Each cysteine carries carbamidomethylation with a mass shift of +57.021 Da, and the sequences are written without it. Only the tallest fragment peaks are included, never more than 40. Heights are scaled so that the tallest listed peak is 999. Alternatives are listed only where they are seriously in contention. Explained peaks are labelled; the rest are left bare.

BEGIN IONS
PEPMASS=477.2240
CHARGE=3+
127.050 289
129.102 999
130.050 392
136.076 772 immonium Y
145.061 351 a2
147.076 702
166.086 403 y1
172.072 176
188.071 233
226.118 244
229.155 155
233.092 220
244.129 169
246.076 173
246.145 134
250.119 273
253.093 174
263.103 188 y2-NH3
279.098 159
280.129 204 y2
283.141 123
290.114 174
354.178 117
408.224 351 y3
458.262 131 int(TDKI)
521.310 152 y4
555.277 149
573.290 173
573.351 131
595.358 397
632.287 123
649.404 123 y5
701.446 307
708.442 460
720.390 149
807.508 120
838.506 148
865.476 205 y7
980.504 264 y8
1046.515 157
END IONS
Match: DGNYDTDKIKNF (near certain)
Mods: none | Calculated monoisotopic mass: 1428.6521 Da | Mass error: -1.4 ppm | Cleavages seen: 7 of 11 | Protein match: Protein disulfide-isomerase (pdi-3, G5ED07) | Location: 216-227 | Residues the ladder does not order: D1-Y4, T6-D7

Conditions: Sample source (organism): Caenorhabditis elegans. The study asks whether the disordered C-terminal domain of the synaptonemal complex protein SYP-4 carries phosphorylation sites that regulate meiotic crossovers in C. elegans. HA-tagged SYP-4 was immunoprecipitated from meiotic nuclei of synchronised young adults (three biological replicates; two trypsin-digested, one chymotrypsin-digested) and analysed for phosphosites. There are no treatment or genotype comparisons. Experimental condition: strain: syp-4::ha(ie29); gfp::cosa-1(meIs8); genotype: HA-tagged SYP-4, GFP-tagged COSA-1; material: meiotic nuclei from germline; time: young adult (48 hours after L1); medium: peptone-enriched nematode growth medium with E. coli OP50; treatment: bait: anti-HA antibody (SYP-4::HA); extract: anti-HA immunoprecipitation, in-gel digestion. Digestion enzyme: chymotrypsin.